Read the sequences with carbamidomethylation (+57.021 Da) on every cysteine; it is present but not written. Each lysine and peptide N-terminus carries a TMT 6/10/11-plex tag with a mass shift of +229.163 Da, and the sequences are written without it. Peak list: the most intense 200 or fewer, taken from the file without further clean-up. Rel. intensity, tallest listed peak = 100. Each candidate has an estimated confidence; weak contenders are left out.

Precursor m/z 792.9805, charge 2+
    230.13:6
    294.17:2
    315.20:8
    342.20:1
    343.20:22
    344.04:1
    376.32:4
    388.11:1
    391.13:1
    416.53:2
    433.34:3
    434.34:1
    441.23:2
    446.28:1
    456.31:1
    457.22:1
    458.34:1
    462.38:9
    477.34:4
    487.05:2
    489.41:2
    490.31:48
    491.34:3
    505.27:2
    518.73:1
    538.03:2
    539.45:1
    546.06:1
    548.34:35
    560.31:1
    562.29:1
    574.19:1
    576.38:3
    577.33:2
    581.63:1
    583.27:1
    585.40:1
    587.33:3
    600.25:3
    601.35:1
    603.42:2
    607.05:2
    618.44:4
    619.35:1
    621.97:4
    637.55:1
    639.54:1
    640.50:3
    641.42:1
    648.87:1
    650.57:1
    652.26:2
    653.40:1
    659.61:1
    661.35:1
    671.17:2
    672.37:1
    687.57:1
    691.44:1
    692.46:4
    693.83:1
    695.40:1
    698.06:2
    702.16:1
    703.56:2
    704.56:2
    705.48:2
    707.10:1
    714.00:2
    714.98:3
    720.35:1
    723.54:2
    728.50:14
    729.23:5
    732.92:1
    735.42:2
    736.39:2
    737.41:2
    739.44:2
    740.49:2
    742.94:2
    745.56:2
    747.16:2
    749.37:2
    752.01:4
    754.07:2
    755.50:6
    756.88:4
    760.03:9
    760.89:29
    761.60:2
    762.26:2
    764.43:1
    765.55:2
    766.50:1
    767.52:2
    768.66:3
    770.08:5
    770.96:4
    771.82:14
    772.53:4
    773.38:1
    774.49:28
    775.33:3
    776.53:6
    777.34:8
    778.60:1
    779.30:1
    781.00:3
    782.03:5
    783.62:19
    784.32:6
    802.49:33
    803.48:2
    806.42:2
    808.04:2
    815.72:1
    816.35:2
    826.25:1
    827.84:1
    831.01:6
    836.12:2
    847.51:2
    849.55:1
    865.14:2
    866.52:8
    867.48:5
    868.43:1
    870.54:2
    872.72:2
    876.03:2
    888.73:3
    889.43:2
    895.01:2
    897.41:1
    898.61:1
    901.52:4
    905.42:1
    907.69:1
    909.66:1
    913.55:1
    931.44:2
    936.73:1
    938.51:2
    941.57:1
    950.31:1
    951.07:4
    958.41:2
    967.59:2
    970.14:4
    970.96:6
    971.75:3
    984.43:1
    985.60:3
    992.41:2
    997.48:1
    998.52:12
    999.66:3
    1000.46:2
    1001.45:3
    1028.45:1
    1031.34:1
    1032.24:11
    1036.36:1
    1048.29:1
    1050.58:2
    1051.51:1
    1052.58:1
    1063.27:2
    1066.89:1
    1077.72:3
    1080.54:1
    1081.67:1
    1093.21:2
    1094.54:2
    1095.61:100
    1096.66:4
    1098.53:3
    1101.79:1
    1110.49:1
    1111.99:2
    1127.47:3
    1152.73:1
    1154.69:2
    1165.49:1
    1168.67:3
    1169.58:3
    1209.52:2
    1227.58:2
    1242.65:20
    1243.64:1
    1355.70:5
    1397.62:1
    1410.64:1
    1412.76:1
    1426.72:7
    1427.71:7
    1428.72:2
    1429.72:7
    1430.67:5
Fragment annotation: y1 376.32; y2 433.34; y4 618.44; y6 802.49; y7 901.52; y8 998.52; y9 1095.61; y9^2+ 548.34; y10 1242.65; b1 343.20; b2 490.31; b3 587.33; b5 783.62; b7 967.59; b5-H2O 765.55; a1 315.20; a2 462.38; a5 755.50; y2 isotope 434.34; b2 isotope 491.34; y4 isotope 619.35; b5-H2O isotope 766.50; y6 isotope 803.48; y8 isotope 999.66; y9 isotope 1096.66; y10 isotope 1243.64
Interpretation: LFPPVPSGQGK
Certainty: confident
PTMs: only the fixed ones
Mass error: +1.5 ppm
Cleavages seen: 8 of 10
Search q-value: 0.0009
Protein's organism: Homo sapiens
Neutral mass: 1583.946 Da
Stretches of unproven order: P6-S7, G8-Q9

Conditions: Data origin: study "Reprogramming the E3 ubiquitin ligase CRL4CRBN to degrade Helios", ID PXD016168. The biological source of the sample is Homo sapiens. Digestion enzyme: trypsin. Mass spectrometer Orbitrap Fusion Lumos, fragmentation CID. MS2 resolution: low (0.5 m/z tolerance).